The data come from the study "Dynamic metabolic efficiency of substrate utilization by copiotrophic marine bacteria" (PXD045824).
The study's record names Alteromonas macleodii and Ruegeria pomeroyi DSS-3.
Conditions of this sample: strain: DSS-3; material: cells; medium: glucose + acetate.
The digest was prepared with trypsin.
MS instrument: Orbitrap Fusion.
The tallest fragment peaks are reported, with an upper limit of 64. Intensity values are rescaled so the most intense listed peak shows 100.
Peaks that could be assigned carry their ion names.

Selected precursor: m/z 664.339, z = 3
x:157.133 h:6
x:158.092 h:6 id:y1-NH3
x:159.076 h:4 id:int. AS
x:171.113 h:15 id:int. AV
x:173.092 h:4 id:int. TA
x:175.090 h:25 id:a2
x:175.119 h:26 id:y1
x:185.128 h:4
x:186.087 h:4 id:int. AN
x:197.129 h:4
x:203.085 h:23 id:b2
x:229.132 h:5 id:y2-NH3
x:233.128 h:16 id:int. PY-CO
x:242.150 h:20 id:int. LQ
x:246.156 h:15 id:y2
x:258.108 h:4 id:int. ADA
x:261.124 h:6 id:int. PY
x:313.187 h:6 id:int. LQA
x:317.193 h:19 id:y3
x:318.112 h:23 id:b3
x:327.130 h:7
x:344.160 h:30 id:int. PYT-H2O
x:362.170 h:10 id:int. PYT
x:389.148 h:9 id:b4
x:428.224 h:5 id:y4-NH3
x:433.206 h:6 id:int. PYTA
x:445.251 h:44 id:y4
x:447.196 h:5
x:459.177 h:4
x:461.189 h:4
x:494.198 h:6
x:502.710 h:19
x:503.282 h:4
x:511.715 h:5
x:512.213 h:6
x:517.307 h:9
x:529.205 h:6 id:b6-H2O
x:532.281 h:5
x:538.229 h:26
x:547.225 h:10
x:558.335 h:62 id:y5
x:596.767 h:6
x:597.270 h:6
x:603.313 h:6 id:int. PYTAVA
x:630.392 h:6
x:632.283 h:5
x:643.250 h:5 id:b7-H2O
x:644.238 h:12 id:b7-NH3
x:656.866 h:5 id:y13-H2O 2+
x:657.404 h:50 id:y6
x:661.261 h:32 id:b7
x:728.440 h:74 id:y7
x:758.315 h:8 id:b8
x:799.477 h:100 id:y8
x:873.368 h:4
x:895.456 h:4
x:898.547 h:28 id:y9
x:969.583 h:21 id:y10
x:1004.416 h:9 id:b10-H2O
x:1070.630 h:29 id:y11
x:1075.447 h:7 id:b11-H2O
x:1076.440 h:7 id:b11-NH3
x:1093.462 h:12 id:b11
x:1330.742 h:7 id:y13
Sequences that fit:
- MADASANPYTAVAAVLQAAR	99%
Modifications: none; Chemical formula: C85H139N25O28S; Calculated mass: 1989.9942 Da; Share of listed intensity explained: 84%; Bonds covered: 16 of 19; Organism: Ruegeria pomeroyi; Order not fixed by the main ion series: M1-A2, S5-N7